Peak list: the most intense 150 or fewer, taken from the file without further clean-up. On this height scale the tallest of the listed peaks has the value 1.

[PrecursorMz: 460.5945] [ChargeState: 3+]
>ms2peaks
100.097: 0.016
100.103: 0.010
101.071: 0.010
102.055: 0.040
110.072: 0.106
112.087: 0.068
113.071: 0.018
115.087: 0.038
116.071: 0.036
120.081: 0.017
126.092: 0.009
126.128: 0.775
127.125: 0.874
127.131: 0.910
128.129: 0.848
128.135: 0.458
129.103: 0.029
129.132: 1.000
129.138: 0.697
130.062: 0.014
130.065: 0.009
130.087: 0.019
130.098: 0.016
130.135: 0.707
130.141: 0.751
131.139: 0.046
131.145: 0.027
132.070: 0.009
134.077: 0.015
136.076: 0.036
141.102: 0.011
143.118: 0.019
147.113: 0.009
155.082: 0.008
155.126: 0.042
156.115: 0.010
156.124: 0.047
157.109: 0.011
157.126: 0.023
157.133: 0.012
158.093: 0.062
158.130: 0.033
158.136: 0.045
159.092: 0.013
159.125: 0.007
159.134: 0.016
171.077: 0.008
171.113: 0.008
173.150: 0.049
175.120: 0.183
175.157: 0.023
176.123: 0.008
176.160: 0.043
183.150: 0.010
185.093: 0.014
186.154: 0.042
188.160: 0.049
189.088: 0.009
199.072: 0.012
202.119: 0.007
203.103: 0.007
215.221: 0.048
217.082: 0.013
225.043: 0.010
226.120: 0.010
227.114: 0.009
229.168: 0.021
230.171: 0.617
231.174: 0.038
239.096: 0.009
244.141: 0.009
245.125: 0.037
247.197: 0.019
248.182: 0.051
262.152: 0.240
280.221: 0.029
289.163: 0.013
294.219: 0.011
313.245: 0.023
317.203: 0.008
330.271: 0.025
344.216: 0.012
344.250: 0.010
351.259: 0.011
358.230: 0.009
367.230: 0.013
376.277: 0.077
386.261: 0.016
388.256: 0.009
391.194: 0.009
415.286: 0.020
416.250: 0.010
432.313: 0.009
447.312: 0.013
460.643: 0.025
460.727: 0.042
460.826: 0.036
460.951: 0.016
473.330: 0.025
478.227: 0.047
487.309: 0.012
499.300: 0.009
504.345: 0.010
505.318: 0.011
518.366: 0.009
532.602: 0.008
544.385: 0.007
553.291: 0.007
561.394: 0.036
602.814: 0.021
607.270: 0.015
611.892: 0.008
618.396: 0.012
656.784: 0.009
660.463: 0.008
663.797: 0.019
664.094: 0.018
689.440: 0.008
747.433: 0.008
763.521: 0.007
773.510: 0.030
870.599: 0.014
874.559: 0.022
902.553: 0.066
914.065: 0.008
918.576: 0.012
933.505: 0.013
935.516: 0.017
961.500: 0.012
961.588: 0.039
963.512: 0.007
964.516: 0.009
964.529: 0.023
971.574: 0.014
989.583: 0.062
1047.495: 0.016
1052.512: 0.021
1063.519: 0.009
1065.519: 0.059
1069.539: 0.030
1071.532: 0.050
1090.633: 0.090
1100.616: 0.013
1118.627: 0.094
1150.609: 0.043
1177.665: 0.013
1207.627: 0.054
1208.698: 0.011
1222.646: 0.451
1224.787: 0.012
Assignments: [(129.132, "reporter"), (127.131, "reporter"), (127.125, "reporter"), (128.129, "reporter"), (126.128, "reporter"), (130.141, "reporter"), (130.135, "reporter"), (129.138, "reporter"), (230.171, "whole tag"), (128.135, "reporter"), (262.152, "y2"), (175.120, "y1"), (1118.627, "b5"), (1090.633, "a5"), (112.087, "imm R-NH3"), (902.553, "b3"), (989.583, "b4"), (158.093, "y1-NH3"), (478.227, "y4"), (131.139, "reporter"), (102.055, "imm E"), (961.588, "a4"), (231.174, "whole tag M+1"), (245.125, "y2-NH3"), (773.510, "b2"), (131.145, "reporter"), (964.529, "y6"), (874.559, "a3"), (607.270, "y5"), (971.574, "b4-H2O"), (159.092, "imm W"), (1100.616, "b5-H2O"), (157.109, "y1-H2O"), (416.250, "b1"), (244.141, "y2-H2O"), (391.194, "y3"), (388.256, "a1"), (176.123, "y1 M+1")]
Assignment: (+229.16)-WK(+229.16)ESESR, 99%
Theoretical neutral mass: 1378.7611 Da | Mass error: +0.4 ppm | Protein match: MAX gene-associated protein (MGA, Q8IWI9) | Taxon: Homo sapiens | Precursor neutral mass: 1378.762 Da | Order not fixed by the main ion series: none

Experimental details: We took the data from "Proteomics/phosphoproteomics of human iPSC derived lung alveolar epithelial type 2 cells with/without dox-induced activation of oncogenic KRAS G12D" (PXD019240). Derived from Homo sapiens. Sample conditions: strain: iPSC line with NKX2-1 GFP and SFTPC tdTomato reporters; material: iPSC-derived alveolar epithelial type 2 cells; genotype: doxycycline-inducible KRAS G12D in AAVS1; extract: whole proteome; tmt mix: doxycycline vs vehicle. The peptides result from digestion with trypsin. The data come from Q Exactive HF-X. Where isotope peaks gave a fragment's charge, it was converted to its singly charged m/z.